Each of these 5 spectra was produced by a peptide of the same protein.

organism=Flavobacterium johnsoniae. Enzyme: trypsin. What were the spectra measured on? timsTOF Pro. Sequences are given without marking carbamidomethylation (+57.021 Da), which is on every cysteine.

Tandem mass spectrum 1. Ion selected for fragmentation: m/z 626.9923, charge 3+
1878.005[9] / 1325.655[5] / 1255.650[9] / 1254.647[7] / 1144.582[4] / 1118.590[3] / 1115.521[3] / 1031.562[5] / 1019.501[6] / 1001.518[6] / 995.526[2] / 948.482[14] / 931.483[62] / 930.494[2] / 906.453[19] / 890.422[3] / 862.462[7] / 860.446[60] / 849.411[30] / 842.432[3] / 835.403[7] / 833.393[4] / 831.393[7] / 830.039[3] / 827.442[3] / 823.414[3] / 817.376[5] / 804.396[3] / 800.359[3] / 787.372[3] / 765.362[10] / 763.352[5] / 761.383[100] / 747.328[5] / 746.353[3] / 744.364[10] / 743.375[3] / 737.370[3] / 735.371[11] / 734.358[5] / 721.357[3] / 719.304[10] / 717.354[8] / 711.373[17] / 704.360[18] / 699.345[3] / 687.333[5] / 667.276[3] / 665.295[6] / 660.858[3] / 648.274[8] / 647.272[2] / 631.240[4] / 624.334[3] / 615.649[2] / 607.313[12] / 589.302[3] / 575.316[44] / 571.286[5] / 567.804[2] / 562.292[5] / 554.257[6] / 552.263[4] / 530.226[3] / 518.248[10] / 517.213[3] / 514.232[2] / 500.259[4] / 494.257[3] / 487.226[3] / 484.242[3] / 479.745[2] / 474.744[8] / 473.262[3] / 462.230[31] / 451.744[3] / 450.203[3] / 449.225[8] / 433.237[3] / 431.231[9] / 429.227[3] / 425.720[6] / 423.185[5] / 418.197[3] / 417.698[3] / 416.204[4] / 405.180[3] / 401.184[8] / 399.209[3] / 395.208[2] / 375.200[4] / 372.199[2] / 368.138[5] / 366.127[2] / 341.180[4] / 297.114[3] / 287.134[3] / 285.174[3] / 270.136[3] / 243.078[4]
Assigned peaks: y(3) +EAR = 375.20, y(4) +S = 462.23, y(5) +L = 575.32, y(6) +E = 704.36, y(7) +G = 761.38, y(8) +V = 860.45, y(9) +A = 931.48, y(11) +NV = 1144.58, b(6) = 607.31, b(7) +Q = 735.37, b(8) +N = 849.41, b(9) +V = 948.48, b(11) +AV = 1118.59, y(6)-NH3 = 687.33, y(7)-H2O = 743.38, y(7)-NH3 = 744.36, y(8)-H2O = 842.43, y(12)-H2O = 1254.65, y(12)-NH3 = 1255.65, b(4)-H2O = 431.23, b(6)-H2O = 589.30, b(7)-H2O = 717.35, b(8)-H2O = 831.39, b(10)-H2O = 1001.52, SAQ internal = 287.13, YSAQ internal = 450.20
Candidate sequences:
- AITYSAQNVAVGELSEAR (confidence 99%)

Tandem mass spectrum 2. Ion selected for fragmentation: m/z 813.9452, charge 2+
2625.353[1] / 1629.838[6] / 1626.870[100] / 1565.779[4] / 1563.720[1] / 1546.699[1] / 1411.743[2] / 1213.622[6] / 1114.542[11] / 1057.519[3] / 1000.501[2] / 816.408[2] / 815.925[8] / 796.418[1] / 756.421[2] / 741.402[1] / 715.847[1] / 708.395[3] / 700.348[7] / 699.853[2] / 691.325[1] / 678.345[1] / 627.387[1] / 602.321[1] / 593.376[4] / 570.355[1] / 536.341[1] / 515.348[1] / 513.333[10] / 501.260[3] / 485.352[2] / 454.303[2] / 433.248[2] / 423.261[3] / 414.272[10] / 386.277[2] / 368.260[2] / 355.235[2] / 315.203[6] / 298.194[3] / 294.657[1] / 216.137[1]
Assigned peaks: y(3) +YIK = 423.26, y(4) +L = 536.34, y(6) +GD = 708.40, y(8) +EY = 1000.50, y(9) +G = 1057.52, y(10) +G = 1114.54, y(11) +V = 1213.62, y(13) +VV = 1411.74, b(2) +SK = 216.14, b(3) +V = 315.20, b(4) +V = 414.27, b(5) +V = 513.33, b(6) +G = 570.36, b(7) +G = 627.39, b(8) +E = 756.42, a(4) = 386.28, precursor = 1626.87, VVVG internal = 355.24
Candidate sequences:
- SKVVVGGEYGDLYIK (confidence 99%)

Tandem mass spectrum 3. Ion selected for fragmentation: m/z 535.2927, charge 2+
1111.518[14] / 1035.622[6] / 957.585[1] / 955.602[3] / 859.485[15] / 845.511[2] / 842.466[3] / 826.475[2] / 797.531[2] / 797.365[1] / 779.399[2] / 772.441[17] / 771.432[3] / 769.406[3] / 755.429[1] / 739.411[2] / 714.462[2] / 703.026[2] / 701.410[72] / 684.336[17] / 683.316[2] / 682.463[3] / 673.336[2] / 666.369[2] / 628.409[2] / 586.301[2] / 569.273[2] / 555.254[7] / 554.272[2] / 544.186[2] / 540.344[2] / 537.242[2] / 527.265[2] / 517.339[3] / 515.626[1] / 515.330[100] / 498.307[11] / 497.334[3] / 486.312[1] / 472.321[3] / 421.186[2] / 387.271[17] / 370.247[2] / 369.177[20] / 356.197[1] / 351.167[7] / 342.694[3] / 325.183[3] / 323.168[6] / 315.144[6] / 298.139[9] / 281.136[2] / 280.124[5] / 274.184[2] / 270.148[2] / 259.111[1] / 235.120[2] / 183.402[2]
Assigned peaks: y(2) +VR = 274.18, y(3) +L = 387.27, y(4) +Q = 515.33, y(5) +W = 701.41, y(6) +A = 772.44, y(7) +S = 859.49, b(3) +(-17.03)-QVS = 298.14, b(4) +A = 369.18, b(5) +W = 555.25, b(6) +Q = 683.32, y(3)-NH3 = 370.25, y(4)-NH3 = 498.31, y(5)-NH3^2 = 342.69, y(6)-NH3 = 755.43, b(3)-H2O = 280.12, b(4)-H2O = 351.17, b(5)-H2O = 537.24, a(3) = 270.15, a(5) = 527.27, WQ internal = 315.14
Candidate sequences:
- (-17.03)-QVSAWQLVR (confidence 99%)

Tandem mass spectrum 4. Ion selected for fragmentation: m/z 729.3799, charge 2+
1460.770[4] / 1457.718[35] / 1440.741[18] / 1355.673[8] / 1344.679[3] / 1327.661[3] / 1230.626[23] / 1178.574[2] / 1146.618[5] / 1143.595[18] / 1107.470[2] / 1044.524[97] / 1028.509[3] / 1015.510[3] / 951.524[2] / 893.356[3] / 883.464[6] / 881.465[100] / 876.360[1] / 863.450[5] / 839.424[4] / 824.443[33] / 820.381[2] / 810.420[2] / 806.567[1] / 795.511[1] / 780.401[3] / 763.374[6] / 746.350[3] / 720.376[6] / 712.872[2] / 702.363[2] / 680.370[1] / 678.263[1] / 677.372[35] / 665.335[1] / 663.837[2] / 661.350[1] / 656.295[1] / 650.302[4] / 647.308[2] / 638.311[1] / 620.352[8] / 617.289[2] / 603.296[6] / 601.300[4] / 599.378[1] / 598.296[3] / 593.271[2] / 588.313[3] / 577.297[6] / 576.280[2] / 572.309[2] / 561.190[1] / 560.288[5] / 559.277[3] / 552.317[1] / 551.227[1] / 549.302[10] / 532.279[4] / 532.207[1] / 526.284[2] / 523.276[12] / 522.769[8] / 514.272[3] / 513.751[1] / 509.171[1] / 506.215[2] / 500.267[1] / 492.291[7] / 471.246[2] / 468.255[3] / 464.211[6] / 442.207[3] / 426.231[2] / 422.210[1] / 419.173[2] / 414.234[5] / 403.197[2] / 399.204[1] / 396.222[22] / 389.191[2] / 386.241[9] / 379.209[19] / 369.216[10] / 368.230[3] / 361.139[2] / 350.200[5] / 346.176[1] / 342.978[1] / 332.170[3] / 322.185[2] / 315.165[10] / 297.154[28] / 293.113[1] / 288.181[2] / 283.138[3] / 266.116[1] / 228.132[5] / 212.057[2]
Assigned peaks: y(2) +FR = 322.19, y(3) +G = 379.21, y(4) +I = 492.29, y(5) +Q = 620.35, y(6) +G = 677.37, y(7) +F = 824.44, y(8) +G = 881.47, y(9) +Y = 1044.52, y(9)^2 = 522.77, y(10) +V = 1143.60, y(10)^2 = 572.31, y(11) +S = 1230.63, y(12) +N = 1344.68, b(2) +IN = 228.13, b(3) +S = 315.17, b(4) +V = 414.23, b(5) +Y = 577.30, y(12)-NH3 = 1327.66, y(12)-H2O^2 = 663.84, b(3)-H2O = 297.15, b(4)-H2O = 396.22, b(6)-NH3 = 617.29, b(7)-H2O = 763.37, a(4) = 386.24, a(5) = 549.30, precursor-H2O^2 = 720.38, NSVY internal = 464.21
Candidate sequences:
- INSVYGFGQIGFR (confidence 99%)

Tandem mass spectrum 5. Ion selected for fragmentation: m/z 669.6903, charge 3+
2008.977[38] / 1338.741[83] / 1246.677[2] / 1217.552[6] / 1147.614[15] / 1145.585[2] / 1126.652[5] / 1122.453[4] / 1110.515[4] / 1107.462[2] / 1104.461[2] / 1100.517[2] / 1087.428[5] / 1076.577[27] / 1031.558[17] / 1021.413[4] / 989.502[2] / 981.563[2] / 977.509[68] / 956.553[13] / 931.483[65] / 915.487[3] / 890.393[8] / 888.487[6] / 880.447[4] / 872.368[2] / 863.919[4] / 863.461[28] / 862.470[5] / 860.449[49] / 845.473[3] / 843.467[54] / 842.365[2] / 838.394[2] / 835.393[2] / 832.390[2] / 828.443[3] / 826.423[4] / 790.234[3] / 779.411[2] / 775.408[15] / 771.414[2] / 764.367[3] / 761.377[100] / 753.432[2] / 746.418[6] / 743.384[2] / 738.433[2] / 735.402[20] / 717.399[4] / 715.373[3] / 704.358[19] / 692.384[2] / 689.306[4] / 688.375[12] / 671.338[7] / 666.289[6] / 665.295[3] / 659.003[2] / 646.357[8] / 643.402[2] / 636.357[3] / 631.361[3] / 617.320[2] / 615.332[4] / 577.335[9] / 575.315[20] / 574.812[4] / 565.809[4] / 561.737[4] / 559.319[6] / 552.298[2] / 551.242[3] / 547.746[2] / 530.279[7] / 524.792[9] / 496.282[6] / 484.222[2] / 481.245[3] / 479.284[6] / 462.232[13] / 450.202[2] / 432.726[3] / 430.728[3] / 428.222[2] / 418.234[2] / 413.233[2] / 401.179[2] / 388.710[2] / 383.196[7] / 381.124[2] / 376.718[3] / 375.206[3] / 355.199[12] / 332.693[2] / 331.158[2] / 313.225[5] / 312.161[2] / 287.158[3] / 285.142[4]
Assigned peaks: y(4) = 462.23, y(5) +L = 575.32, y(6) +E = 704.36, y(7) +G = 761.38, y(8) +V = 860.45, y(8)^2 = 430.73, y(9) +A = 931.48, b(3) +KAI = 313.23, b(5) +TY = 577.34, b(6)^2 +S = 332.69, b(7) +A = 735.40, b(8) +Q = 863.46, b(9) +N = 977.51, b(10) +V = 1076.58, b(11) +A = 1147.61, b(12) +V = 1246.68, b(5)-H2O = 559.32, b(6)-H2O = 646.36, b(7)-H2O = 717.40, b(10)-NH3^2 = 530.28, b(12)-NH3^2 = 615.33, SAQN internal = 401.18, YSAQ internal = 450.20
Candidate sequences:
- KAITYSAQNVAVGELSEAR (confidence 99%)
Looks chimeric with: HFQFESNMTLSGAAADKR, charge 3, m/z 670.66; its peaks: y(7) = 688.38, b(5) = 689.31, y(8) = 775.41, y(9) = 888.49

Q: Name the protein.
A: SusC-like TonB-dependent receptor (Fjoh_2043, A5FI95).

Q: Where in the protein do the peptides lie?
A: KAITYSAQNVAVGELSEAR (118-136), AITYSAQNVAVGELSEAR (119-136), QVSAWQLVR (302-310), INSVYGFGQIGFR (594-606), SKVVVGGEYGDLYIK (805-819).

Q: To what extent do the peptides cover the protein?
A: In residues: 56 of 1028, or 5%.